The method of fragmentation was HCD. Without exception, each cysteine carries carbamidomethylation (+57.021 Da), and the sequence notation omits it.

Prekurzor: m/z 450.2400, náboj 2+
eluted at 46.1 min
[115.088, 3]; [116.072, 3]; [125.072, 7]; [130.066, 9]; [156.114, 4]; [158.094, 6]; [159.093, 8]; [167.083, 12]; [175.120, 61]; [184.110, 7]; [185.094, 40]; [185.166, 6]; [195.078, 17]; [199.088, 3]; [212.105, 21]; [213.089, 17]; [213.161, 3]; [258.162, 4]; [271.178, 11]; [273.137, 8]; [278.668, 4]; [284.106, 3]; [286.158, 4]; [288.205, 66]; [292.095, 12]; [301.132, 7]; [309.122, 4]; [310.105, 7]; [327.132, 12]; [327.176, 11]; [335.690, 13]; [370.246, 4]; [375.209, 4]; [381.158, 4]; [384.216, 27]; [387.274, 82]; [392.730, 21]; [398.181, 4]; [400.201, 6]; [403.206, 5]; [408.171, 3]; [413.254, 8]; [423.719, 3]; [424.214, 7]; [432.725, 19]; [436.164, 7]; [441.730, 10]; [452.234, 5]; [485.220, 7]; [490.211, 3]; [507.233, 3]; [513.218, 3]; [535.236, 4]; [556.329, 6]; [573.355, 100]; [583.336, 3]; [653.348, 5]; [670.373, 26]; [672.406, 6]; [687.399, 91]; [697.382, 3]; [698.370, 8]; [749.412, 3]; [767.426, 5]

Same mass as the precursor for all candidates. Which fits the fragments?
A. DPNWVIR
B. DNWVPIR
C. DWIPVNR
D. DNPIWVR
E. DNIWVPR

A, peptide DPNWVIR. Compare the matched b and y ions: 9 for A, 3 for B, 2 for C, 4 for D and 2 for E.

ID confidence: 90%
Marked peaks: y1-NH3 at 158.09; immonium W at 159.09; y1 at 175.12; internal PN-CO at 184.11; a2 at 185.09; internal VI-CO at 185.17; b2-H2O at 195.08; internal PN at 212.11; b2 at 213.09; internal VI at 213.16; internal WV-CO at 258.16; y2-NH3 at 271.18; internal NW-CO at 273.14; y4-NH3^2 at 278.67; internal WV at 286.16; y2 at 288.21; internal NW at 301.13; b3-H2O at 309.12; b3-NH3 at 310.11; b3 at 327.13; y5-NH3^2 at 335.69; y3-NH3 at 370.25; y6-NH3^2 at 384.22; y3 at 387.27; y6^2 at 392.73; internal NWV at 400.20; precursor-NH3^2 at 441.73; a4 at 485.22; b4 at 513.22; y4-NH3 at 556.33; y4 at 573.36; y5-NH3 at 670.37; y5 at 687.40; y6-NH3 at 767.43